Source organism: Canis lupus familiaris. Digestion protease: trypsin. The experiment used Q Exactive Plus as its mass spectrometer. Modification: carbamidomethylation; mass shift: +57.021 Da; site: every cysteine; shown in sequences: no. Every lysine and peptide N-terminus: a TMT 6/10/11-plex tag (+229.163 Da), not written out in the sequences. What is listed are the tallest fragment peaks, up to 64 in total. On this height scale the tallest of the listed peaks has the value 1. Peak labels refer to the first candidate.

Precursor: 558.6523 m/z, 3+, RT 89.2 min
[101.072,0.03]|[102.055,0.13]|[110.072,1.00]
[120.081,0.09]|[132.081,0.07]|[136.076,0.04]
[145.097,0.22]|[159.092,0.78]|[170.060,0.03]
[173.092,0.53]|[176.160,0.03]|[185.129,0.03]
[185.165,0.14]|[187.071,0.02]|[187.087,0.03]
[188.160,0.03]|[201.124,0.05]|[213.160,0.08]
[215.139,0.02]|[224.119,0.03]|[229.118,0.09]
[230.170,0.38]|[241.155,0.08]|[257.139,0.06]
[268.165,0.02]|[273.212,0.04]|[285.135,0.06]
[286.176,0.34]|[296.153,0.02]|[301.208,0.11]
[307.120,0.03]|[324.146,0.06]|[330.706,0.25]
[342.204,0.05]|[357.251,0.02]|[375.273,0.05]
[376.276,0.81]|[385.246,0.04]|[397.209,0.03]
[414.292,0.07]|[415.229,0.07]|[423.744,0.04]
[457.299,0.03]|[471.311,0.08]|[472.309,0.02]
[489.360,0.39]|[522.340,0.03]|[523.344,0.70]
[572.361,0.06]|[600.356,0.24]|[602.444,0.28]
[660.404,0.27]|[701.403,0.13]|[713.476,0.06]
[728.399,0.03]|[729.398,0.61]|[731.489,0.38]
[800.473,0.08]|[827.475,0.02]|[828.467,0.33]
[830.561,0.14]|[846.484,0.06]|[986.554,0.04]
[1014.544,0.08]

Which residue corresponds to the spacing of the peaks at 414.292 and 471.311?
The gap equals 57.019 and corresponds to glycine (G), which has a residue mass of 57.021.

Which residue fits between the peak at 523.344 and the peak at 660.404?
The spacing comes out at 137.060. That corresponds to histidine (H), residue mass 137.059.

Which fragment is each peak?
102.055 [imm E], 110.072 [imm H], 120.081 [imm F], 159.092 [imm W], 187.071 [int GE], 201.124 [int EV-CO], 229.118 [int EV], 230.170 [whole tag], 257.139 [int HF-CO], 273.212 [a1], 285.135 [int HF], 296.153 [int WH-CO], 301.208 [b1], 324.146 [int WH], 330.706 [y3 2+], 376.276 [y1], 414.292 [b2], 415.229 [y4-NH3 2+], 423.744 [y4 2+], 471.311 [b3], 523.344 [y2], 572.361 [a4], 600.356 [b4], 660.404 [y3], 701.403 [a5], 729.398 [b5], 800.473 [a6], 828.467 [b6], 846.484 [y4], 986.554 [a7], 1014.544 [b7]

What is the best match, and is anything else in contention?
ALGEEVWHFK
Reliability: firm, 99%

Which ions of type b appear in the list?
b1, b2, b3, b4, b5, b6 and b7.

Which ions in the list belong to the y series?
y1, y2, y3 and y4.

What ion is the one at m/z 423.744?
It is y4 2+ at m/z 423.744: the last 4 residues (WHFK), charge 2+.